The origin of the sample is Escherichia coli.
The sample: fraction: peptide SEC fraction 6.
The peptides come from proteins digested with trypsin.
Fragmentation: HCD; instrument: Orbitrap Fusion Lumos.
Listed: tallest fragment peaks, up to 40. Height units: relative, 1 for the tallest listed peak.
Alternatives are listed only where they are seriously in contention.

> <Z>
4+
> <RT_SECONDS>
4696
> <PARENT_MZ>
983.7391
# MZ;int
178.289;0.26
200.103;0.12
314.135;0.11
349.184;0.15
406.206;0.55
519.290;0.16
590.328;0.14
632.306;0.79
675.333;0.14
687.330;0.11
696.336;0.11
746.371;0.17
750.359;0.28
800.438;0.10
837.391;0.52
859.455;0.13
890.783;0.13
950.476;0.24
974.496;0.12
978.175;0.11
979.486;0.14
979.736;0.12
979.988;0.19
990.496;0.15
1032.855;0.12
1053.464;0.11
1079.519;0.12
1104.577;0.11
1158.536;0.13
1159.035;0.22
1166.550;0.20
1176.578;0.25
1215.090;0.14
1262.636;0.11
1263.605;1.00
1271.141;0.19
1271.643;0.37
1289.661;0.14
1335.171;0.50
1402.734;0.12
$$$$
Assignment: AQGINETLFMALITLESQENHSIQPSELSC[Carbamidomethyl]ALGSSR - 0.99
Bond coverage: 17 of 35
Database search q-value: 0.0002
Protein: Transcriptional repressor MprA (mprA, P0ACS1)
Species: Escherichia coli
Observed mass: 3930.927 Da
Annotation: 200.103: b2; 314.135: int PSE; 349.184: y3; 406.206: y4; 519.290: y5; 590.328: y6; 632.306: y12(2+); 687.330: y13-18(2+); 696.336: y13(2+); 750.359: y7; 837.391: y8; 950.476: y9; 974.496: b9; 979.486: precursor-17(4+); 979.736: precursor-17(4+) iso1; 979.988: precursor-17(4+) iso2; 1079.519: y10; 1158.536: y21(2+); 1159.035: y21(2+) iso1; 1166.550: y11; 1176.578: b11; 1262.636: b23-17(2+); 1263.605: y12; 1271.141: b23(2+); 1271.643: b12-18; 1289.661: b12; 1335.171: b24(2+); 1402.734: b13
Further peaks fit a co-eluting peptide: LEKLDIATGETVEFAEVLMIANGEEVK, 3+, precursor 983.51. Ions: 675.333: y6; 746.371: y7; 859.455: y8; 990.496: y9